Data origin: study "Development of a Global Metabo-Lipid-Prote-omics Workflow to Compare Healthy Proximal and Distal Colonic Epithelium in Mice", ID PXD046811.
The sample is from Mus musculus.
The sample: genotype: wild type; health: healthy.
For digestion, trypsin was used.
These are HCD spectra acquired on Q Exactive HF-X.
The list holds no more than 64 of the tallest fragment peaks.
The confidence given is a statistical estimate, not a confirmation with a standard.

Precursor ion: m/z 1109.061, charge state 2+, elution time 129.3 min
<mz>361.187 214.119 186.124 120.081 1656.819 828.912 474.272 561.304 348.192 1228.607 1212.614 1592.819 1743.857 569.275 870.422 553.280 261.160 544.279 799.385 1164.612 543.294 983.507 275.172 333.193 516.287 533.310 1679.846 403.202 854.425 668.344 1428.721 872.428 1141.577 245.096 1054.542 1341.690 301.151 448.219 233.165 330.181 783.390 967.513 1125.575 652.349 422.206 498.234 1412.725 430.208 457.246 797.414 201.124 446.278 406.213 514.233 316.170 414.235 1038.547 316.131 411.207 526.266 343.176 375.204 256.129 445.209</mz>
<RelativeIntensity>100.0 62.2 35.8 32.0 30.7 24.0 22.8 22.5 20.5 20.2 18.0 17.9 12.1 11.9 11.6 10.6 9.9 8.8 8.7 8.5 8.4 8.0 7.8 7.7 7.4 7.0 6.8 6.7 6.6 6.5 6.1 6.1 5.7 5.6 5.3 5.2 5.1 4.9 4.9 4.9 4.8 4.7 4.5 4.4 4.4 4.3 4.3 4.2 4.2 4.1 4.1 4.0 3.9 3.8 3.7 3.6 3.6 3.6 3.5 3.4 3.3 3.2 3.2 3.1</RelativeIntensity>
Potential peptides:
#1 NVFLSPMSISSALAM[+15.9949]VFMGAK, 60%
#2 NVFLSPMSISSALAMVFM[+15.9949]GAK, 35%
Measured neutral mass: 2216.107 Da
Ions assigned, taking the likeliest candidate: immonium F = 120.081 | a2 = 186.124 | y2-NH3 = 201.124 | b2 = 214.119 | int FL-CO = 233.165 | int FL = 261.160 | y3 = 275.172 | int SPM = 316.131 | int FLS-H2O = 330.181 | a3 = 333.193 | b3-H2O = 343.176 | int FLS = 348.192 | b3 = 361.187 | int ALAM[+15.9949] = 403.202 | y4 = 406.213 | a4 = 446.278 | b4-NH3 = 457.246 | b4 = 474.272 | a5 = 533.310 | b5-H2O = 543.294 | b5-NH3 = 544.279 | y5 = 553.280 | b5 = 561.304 | y6 = 652.349 | y7 = 799.385 | y16²⁺ = 828.912 | y8 = 870.422 | y17²⁺ = 872.428 | y9 = 983.507 | y10 = 1054.542 | y11 = 1141.577 | y12-CH4SO = 1164.612 | y12 = 1228.607 | y13 = 1341.690 | y14 = 1428.721 | y16-CH4SO = 1592.819 | y16 = 1656.819 | y17-CH4SO = 1679.846 | y17 = 1743.857